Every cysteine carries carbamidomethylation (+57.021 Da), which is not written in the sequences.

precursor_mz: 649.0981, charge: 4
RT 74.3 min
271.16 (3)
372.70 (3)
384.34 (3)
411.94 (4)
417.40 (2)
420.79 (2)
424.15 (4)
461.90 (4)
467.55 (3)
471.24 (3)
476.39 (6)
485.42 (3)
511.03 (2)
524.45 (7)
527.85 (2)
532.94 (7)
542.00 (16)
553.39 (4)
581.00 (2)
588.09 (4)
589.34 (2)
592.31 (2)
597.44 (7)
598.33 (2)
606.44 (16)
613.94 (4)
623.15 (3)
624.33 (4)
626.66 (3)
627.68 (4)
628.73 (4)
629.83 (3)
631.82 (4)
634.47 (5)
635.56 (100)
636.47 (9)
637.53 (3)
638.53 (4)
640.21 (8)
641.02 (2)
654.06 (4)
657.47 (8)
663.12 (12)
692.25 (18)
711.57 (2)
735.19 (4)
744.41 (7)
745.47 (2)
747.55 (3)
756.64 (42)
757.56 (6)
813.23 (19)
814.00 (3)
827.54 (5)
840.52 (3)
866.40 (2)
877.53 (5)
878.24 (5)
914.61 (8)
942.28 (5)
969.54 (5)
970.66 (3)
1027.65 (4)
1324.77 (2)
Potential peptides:
- GRNPQTGEEIEIPASK(carb)VPAFKPGK - 0.35
- none of these - 0.65
Precursor neutral mass: 2592.363 Da
Fragment assignments: b10^2 = 542.00; b5 = 553.39; b11^2 = 606.44; y12^2 = 635.56; b12^2 = 663.12; y13^2 = 692.25; y7 = 744.41; y7 iso1 = 745.47; y14^2 = 756.64; y15^2 = 813.23; b8 = 840.52; y16^2 = 877.53; b9 = 969.54; b12 = 1324.77

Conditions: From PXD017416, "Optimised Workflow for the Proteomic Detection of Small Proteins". Derived from Bacillus subtilis subsp. subtilis str. 168. Sample details: strain: 168 trp+; material: cells; extract: Lys-C digest; method: LTQ Orbitrap Elite, CID. Fragmentation = CID. The fragment scans are low resolution (about ±0.5 m/z).